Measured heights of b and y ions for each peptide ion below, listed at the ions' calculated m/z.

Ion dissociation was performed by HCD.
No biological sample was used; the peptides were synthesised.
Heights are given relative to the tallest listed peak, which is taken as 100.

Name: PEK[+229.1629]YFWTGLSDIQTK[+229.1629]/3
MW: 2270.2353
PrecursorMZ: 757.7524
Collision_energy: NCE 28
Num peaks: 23
227.103 7 b_2
292.684 8 b_3^2+
374.216 10 b_4^2+
376.276 67 y_1
447.750 8 b_5^2+
477.323 67 y_2
540.789 10 b_6^2+
584.361 20 b_3
591.313 12 b_7^2+
605.382 100 y_3
619.824 24 b_8^2+
676.366 29 b_9^2+
718.466 27 y_4
719.882 13 b_10^2+
747.424 21 b_4
777.396 44 b_11^2+
833.493 32 y_5
894.492 17 b_5
920.525 49 y_6
1023.077 15 y_13^2+
1080.572 9 b_6
1090.631 16 y_8
1191.678 13 y_9

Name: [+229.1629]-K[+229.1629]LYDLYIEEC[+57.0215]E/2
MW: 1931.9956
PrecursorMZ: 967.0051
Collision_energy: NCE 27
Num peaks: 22
148.060 5 y_1
308.091 76 y_2
437.134 14 y_3
546.347 32 b_5^2+
566.176 10 y_4
587.428 10 b_1
627.879 100 b_6^2+
679.260 8 y_5
684.421 86 b_7^2+
700.512 6 b_2
748.942 96 b_8^2+
813.463 94 b_9^2+
842.324 3 y_6
863.576 5 b_3
893.479 31 b_10^2+
955.408 3 y_7
978.602 19 b_4
1091.687 9 b_5
1254.750 14 b_6
1367.834 11 b_7
1496.876 5 b_8
1625.919 3 b_9

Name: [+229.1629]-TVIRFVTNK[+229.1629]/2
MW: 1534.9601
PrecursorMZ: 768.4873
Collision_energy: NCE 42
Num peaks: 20
331.218 86 b_1
350.239 4 b_4^2+
376.276 47 y_1
430.286 100 b_2
490.319 26 y_2
497.306 4 y_6^2+
543.370 51 b_3
553.848 3 y_7^2+
580.853 3 b_8^2+
591.366 39 y_3
603.382 3 y_8^2+
690.435 24 y_4
699.471 23 b_4
837.503 22 y_5
846.540 4 b_5
945.608 3 b_6
993.604 3 y_6
1046.656 6 b_7
1106.688 3 y_7
1160.699 11 b_8